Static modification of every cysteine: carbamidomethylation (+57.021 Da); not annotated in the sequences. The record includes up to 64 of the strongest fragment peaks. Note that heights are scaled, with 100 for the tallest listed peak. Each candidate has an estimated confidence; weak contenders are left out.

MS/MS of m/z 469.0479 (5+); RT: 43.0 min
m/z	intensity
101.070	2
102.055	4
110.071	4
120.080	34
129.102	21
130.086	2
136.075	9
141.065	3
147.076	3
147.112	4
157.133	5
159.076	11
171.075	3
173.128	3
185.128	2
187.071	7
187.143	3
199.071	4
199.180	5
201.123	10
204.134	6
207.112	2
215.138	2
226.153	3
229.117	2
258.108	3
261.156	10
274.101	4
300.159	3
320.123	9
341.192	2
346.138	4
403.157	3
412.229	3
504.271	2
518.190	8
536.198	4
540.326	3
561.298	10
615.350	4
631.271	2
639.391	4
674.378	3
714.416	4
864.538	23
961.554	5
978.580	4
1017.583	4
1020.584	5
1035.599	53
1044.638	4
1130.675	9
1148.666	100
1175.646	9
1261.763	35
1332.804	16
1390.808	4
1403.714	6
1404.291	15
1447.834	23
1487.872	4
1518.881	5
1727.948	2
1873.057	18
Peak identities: 147.112 y1 +K; 204.134 y2 +G; 341.192 y3 +H; 412.229 y4 +A; 540.326 y5 +K; 639.391 y6 +V; 864.538 y8 +PK; 978.580 y9 +N; 1035.599 y10 +G; 1261.763 y12 +IL; 1332.804 y13 +A; 1447.834 y14 +D; 1518.881 y15 +A; 536.198 b5; 129.102 y1-H2O; 130.086 y1-NH3; 961.554 y9-NH3; 199.071 b2-H2O; 346.138 b3-H2O; 403.157 b4-H2O; 518.190 b5-H2O; 631.271 b6-H2O; 102.055 a1; 141.065 internal SA-H2O; 157.133 internal AI-CO; 159.076 internal SA; 173.128 internal LS-CO; 185.128 internal AI; 187.071 internal AD; 201.123 internal LS; 226.153 internal PK; 229.117 internal DL; 258.108 internal ADA; 274.101 internal SAD; 320.123 internal FGD; 110.071 imm. H; 120.080 imm. F
Hits:
1. ESFGDLSSADAILGNPKVKAHGK	99%
Modified residues: none; Formula: C102H165N29O34; Precursor error: -1.8 ppm; Intensity explained: 58%; Protein match: Hemoglobin fetal subunit beta (P02081); Species: Bos taurus; Order not fixed by the main ion series: E1-D5, L6-S8, P16-K17

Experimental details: Organism of origin: Mus musculus. FACS-sorted cells or tissue homogenised in 6 M guanidine HCl, 80% acetonitrile precipitation, HLB µElution SPE, reduction and alkylation; nano-flow LC-MS/MS on Q Exactive Plus, data-dependent acquisition, PEAKS identification. Which protease was used? None; the peptides were measured undigested.